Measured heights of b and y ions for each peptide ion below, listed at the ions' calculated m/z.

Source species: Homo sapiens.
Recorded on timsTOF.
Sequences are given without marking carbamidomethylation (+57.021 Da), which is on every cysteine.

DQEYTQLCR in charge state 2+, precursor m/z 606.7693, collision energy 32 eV
244.093 42 b2
335.150 36 y2
373.135 22 b3
448.234 35 y3
536.199 31 b4
576.292 54 y4
637.246 25 b5
677.340 73 y5
765.305 33 b6
840.403 100 y6
969.446 33 y7
1038.420 8 b8

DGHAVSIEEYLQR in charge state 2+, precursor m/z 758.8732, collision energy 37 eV
310.115 100 b3
381.152 74 b4
416.262 95 y3
480.220 31 b5
567.252 45 b6
579.325 43 y4
809.379 75 b8
837.410 33 y6
950.494 36 y7
1037.526 43 y8
1136.595 57 y9
1207.632 22 y10

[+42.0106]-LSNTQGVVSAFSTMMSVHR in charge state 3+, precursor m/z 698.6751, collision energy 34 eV
312.178 44 y2
411.246 48 y3
458.225 40 b4
498.278 35 y4
627.292 71 y11++
629.319 60 y5
643.305 49 b6
676.826 100 y12++
726.360 52 y13++
742.373 32 b7
754.871 86 y14++
760.359 18 y6
818.900 55 y15++
841.441 36 b8
861.407 37 y7
869.424 55 y16++
948.439 51 y8
969.962 52 y18++
999.511 28 b10
1095.507 92 y9
1233.611 29 b12
1253.577 24 y11
1352.645 28 y12

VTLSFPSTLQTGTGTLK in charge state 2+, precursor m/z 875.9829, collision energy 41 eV
201.123 16 b2
314.207 7 b3
361.245 10 y3
401.239 31 b4
418.266 6 y4
519.314 16 y5
548.308 32 b5
576.335 8 y6
645.361 14 b6
677.383 10 y7
732.393 9 b7
805.441 20 y8
833.440 5 b8
918.525 9 y9
946.524 4 b9
1019.573 6 y10
1074.583 8 b10
1106.605 8 y11
1175.631 6 b11
1203.658 100 y12
1350.726 4 y13
1437.758 4 y14
1550.842 4 y15

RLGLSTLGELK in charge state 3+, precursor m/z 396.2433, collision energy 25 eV
260.197 28 y2
280.176 46 y5++
327.214 40 b3
371.235 8 b7++
389.239 45 y3
440.298 54 b4
446.261 100 y4
527.330 22 b5
559.345 74 y5
628.378 62 b6
660.393 29 y6
747.425 18 y7
798.483 21 b8
927.526 9 b9

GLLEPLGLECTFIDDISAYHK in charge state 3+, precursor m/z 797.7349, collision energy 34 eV
284.172 31 y2
284.197 29 b3
413.239 44 b4
447.235 16 y3
474.725 18 y8++
510.292 20 b5
518.272 19 y4
531.267 29 y9++
605.304 21 y5
623.376 23 b6
680.398 20 b7
718.388 27 y6
735.340 18 y12++
793.482 16 b8
799.861 21 y13++
833.415 11 y7
856.403 28 y14++
884.914 23 y15++
922.524 26 b9
941.456 15 y16++
948.442 23 y8
989.983 100 y17++
1054.504 18 y18++
1061.526 13 y9
1082.555 21 b10
1111.046 7 y19++
1183.603 18 b11
1330.671 13 b12

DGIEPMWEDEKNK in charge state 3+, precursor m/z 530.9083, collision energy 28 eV
286.140 19 b3
389.251 23 y3
415.182 18 b4
518.293 23 y4
540.245 7 y8++
588.771 100 y9++
633.320 20 y5
653.293 24 y10++
762.363 42 y6
948.442 17 y7
1079.483 15 y8

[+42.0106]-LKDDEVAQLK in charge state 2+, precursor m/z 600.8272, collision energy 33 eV
260.197 22 y2
388.255 17 y3
399.224 24 b3
459.293 40 y4
514.251 16 b4
558.361 28 y5
643.293 19 b5
687.404 18 y6
742.362 8 b6
802.430 66 y7
813.399 12 b7
917.457 100 y8
941.457 18 b8
1045.552 16 y9
1054.542 14 b9

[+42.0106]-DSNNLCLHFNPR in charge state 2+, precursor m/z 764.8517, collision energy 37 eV
245.077 62 b2
272.172 40 y2
359.120 71 b3
386.215 42 y3
473.163 48 b4
533.283 72 y4
586.247 25 b5
670.342 100 y5
783.426 27 y6
943.457 29 y7
996.420 49 b8
1056.541 37 y8
1143.489 74 b9
1170.584 36 y9
1257.532 24 b10

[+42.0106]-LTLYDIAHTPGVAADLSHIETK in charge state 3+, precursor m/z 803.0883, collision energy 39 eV
257.150 59 b2
377.203 61 y3
471.748 82 y8++
490.287 21 y4
507.267 52 y9++
533.297 67 b4
535.779 19 b9++
542.785 100 y10++
592.320 13 y11++
612.817 17 b11++
648.324 28 b5
662.351 51 b12++
669.357 86 y13++
697.869 55 b13++
714.378 27 y6
719.880 85 y14++
788.410 63 y15++
823.928 59 y16++
827.462 35 y7
832.445 32 b7
880.471 54 y17++
937.984 73 y18++
942.489 18 y8
969.504 37 b8
1013.526 35 y9
1019.516 72 y19++
1070.552 61 b9
1076.058 33 y20++
1080.552 29 b20++
1084.563 18 y10
1183.632 25 y11
1224.626 38 b11
1438.754 37 y14
1580.796 26 b15

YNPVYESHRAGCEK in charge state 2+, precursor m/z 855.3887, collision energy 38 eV
278.114 40 b2
436.186 100 y3
493.208 48 y4
857.405 96 y7
1217.570 58 b10
1274.591 57 b11
1432.664 47 y12

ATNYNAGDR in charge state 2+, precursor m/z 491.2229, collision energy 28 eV
287.135 8 b3
290.146 4 y2
347.167 23 y3
418.204 30 y4
450.198 11 b4
532.247 100 y5
564.241 6 b5
635.278 1 b6
692.300 2 b7
695.311 95 y6
809.354 87 y7
910.401 6 y8

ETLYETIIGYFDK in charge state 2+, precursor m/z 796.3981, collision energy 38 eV
231.098 59 b2
344.182 70 b3
409.208 44 y3
507.245 20 b4
572.271 39 y4
629.293 51 y5
636.288 42 b5
737.335 50 b6
742.377 58 y6
850.419 31 b7
855.461 100 y7
956.509 44 y8
1085.551 31 y9
1248.615 46 y10
1361.699 48 y11